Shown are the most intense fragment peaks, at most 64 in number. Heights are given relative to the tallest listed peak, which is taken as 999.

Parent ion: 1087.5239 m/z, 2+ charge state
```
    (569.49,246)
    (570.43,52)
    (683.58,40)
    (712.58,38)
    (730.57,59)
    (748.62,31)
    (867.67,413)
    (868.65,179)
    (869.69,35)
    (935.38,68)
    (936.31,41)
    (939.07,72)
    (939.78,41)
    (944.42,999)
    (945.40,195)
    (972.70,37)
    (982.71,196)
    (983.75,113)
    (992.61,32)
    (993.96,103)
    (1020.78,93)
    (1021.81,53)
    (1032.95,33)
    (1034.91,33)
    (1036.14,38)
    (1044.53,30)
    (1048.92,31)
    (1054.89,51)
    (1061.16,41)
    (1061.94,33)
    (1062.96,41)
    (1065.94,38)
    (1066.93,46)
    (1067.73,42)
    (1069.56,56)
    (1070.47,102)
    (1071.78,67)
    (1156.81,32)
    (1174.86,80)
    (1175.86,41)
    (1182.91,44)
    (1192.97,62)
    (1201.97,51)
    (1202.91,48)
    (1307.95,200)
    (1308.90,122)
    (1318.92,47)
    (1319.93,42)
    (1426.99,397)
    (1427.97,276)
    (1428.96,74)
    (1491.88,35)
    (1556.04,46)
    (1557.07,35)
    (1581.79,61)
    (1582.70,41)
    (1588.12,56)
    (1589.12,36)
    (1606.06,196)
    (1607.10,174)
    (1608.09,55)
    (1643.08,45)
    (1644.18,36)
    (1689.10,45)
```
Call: STVPFSEPFSIDPSNPPAER, high
Mods: none
Molecular formula: C97H144N24O33
Calculated monoisotopic mass: 2173.0328 Da
Precursor mass error: +0.2 ppm
Intensity explained: 70%
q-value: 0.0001
Source protein: NAD(P)-binding domain-containing protein (SELMODRAFT_170011, D8RBS4)
Protein's organism: Selaginella moellendorffii
Order not shown by the fragments: S1-T2, P4-F5, P8-F9, S10-I11, P13-S14, P16-R20
Explained peaks:
```
    (569.49,246) y5+
    (570.43,52) y5+ M+1
    (683.58,40) y6+
    (712.58,38) n/a
    (730.57,59) b7-H2O+
    (748.62,31) b7+
    (867.67,413) y8+
    (868.65,179) y8+ M+1
    (869.69,35) n/a
    (935.38,68) n/a
    (936.31,41) n/a
    (939.07,72) n/a
    (939.78,41) n/a
    (944.42,999) y17++
    (945.40,195) n/a
    (972.70,37) n/a
    (982.71,196) y9+
    (983.75,113) y9+ M+1
    (992.61,32) b9+
    (993.96,103) y18++
    (1020.78,93) n/a
    (1021.81,53) n/a
    (1032.95,33) n/a
    (1034.91,33) n/a
    (1036.14,38) n/a
    (1044.53,30) n/a
    (1048.92,31) n/a
    (1054.89,51) n/a
    (1061.16,41) n/a
    (1061.94,33) n/a
    (1062.96,41) n/a
    (1065.94,38) n/a
    (1066.93,46) n/a
    (1067.73,42) n/a
    (1069.56,56) n/a
    (1070.47,102) n/a
    (1071.78,67) n/a
    (1156.81,32) n/a
    (1174.86,80) b11-H2O+
    (1175.86,41) b11-H2O+ M+1
    (1182.91,44) y11+
    (1192.97,62) b11+
    (1201.97,51) n/a
    (1202.91,48) n/a
    (1307.95,200) b12+
    (1308.90,122) b12+ M+1
    (1318.92,47) n/a
    (1319.93,42) n/a
    (1426.99,397) y13+
    (1427.97,276) y13+ M+1
    (1428.96,74) n/a
    (1491.88,35) b14+
    (1556.04,46) y14+
    (1557.07,35) y14+ M+1
    (1581.79,61) n/a
    (1582.70,41) n/a
    (1588.12,56) b15-H2O+
    (1589.12,36) n/a
    (1606.06,196) b15+
    (1607.10,174) b15+ M+1
    (1608.09,55) n/a
    (1643.08,45) y15+
    (1644.18,36) y15+ M+1
    (1689.10,45) n/a
```

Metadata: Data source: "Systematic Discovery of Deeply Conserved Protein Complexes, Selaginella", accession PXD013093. The sample derives from Selaginella moellendorffii. Conditions of this sample: run type: fraction series; material: green tissue; extract: native protein extract, size exclusion chromatography; fraction: SEC fraction 20. Proteolysis was carried out with trypsin. The instrument in this experiment was Orbitrap Fusion Lumos. Fragments were measured at unit resolution, so match them within 0.5 m/z.